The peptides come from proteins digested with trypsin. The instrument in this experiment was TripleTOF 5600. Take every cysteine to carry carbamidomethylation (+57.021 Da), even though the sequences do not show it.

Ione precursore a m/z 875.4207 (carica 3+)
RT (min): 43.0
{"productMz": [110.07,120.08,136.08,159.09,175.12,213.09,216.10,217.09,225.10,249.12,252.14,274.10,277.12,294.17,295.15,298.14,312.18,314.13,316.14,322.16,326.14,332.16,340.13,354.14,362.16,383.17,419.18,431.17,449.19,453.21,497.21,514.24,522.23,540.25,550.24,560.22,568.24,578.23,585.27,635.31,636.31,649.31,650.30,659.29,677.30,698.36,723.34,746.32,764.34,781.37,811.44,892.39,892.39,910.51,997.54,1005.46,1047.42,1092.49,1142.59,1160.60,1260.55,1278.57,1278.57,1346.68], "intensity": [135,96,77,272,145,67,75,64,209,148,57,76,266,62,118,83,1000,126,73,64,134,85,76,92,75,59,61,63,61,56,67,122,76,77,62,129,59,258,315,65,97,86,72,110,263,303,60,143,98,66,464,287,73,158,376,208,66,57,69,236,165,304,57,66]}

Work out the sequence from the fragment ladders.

With a charge of 3+, the precursor at m/z 875.4207 amounts to 2623.240 Da as a neutral molecule.

y ions read from the C-terminal end; the starting point is water plus a proton (19.018):
y1 175.12: +156.10 = R
y2 312.18: +137.06 = H
y4 514.24: +202.06 = tentatively A + M, or D + S, order unknown
y5 585.27: +71.03 = A
y6 698.36: +113.09 = L/I
y7 811.44: +113.08 = L/I
y8 910.51: +99.07 = V
y9 997.54: +87.03 = S
y10 1160.60: +163.06 = Y
y11 1346.68: +186.08 = W
From the end of the y ladder to the whole peptide (MH+): 1277.57 = a stretch of undetermined residues

b fragments, read from the N-terminus, starting with one proton (1.007):
b2 225.10: +224.09 = tentatively H + S, order unknown
b3 362.16: +137.06 = H
b4 449.19: +87.03 = S
b5 578.23: +129.04 = E
b6 677.30: +99.07 = V
b7 764.34: +87.04 = S
b8 892.39: +128.05 = Q
b9 1005.46: +113.07 = L/I
b10 1092.49: +87.03 = S
b(n) 1278.57: +186.08 = tentatively W, or A + D, or E + G, order unknown

These singly charged ions give only part of the sequence: {224.09}HSEVSQLS{186.08}WYSVLLA{202.06}HR. Each L may be isoleucine.

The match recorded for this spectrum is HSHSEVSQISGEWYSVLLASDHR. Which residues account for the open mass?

HS weighs 224.091, for the gap of 224.09.
GE weighs 186.064, for the gap of 186.08.
SD weighs 202.059, for the gap of 202.06.
The peptide's calculated mass is 2623.242 Da.

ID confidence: 0.99
Annotation:
imm. H 110.07
imm. Y 136.08
imm. W 159.09
y1 175.12
int(SQ) 216.10
b2 225.10
int(SGE) 274.10
y2-NH3 295.15
y2 312.18
int(HSE) 354.14
b3 362.16
b4-H2O 431.17
b4 449.19
int(HSEV) 453.21
y4-NH3 497.21
y4 514.24
a5 550.24
b5-H2O 560.22
y5-NH3 568.24
b5 578.23
y5 585.27
b6-H2O 659.29
b6 677.30
y6 698.36
b7-H2O 746.32
b7 764.34
y7 811.44
b8 892.39
y8 910.51
y9 997.54
b9 1005.46
b10 1092.49
y10-H2O 1142.59
y10 1160.60
b12-H2O 1260.55
b12 1278.57
y11 1346.68